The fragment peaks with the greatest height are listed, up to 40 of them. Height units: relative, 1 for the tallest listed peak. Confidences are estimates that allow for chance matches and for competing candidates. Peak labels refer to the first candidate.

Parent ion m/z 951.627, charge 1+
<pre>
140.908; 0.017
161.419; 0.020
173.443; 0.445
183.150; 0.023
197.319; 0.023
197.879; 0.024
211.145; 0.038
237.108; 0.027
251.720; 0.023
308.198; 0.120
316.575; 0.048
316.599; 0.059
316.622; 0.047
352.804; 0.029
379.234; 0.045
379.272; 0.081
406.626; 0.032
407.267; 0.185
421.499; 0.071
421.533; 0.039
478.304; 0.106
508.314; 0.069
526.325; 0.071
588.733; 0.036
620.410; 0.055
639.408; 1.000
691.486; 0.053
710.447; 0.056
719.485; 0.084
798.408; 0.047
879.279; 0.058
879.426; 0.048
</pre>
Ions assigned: 639.408 (y6), 710.447 (y7 +A), 620.410 (b6), 719.485 (b7 +V), 691.486 (a7), 308.198 (int PPL), 379.234 (int LAPP), 407.267 (int PPLV), 508.314 (int PPLVT)
Peptide: KLAPPLVTL, 95%
Modified residues: none
Calculated mass: 950.6165 Da
Bonds covered: 4 of 8

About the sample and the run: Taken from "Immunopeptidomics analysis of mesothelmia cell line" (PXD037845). The sample was prepared from Homo sapiens. Enzyme: none (no digestion step). Tandem mass spectra were obtained on Orbitrap Fusion.